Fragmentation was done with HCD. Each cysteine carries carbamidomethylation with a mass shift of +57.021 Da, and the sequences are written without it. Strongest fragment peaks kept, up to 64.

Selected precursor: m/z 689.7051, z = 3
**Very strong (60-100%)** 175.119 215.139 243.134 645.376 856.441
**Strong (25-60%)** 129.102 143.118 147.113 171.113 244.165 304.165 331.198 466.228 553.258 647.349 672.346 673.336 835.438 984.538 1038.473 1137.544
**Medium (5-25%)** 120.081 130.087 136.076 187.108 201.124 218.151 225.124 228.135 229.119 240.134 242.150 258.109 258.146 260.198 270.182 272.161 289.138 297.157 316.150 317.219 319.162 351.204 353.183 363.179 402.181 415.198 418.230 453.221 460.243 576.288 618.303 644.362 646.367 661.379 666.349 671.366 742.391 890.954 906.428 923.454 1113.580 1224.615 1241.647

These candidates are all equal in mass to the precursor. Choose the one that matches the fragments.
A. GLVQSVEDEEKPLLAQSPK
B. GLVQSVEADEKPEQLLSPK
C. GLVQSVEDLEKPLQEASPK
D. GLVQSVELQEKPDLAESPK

GLVQSVELQEKPDLAESPK, labeled D. The b and y ion matches total 7 for A, 7 for B, 7 for C and 13 for D.

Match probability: 99%
Fragment assignments: 129.102 y1-H2O, 130.087 y1-NH3, 143.118 a2, 147.113 y1, 171.113 b2, 244.165 y2, 270.182 b3, 316.150 internal-SVE, 331.198 y3, 460.243 y4, 644.362 y6, 742.391 y13 2+, 835.438 y15 2+, 856.441 y8, 890.954 y16-NH3 2+, 984.538 y9, 1113.580 y10, 1224.615 y11-NH3, 1241.647 y11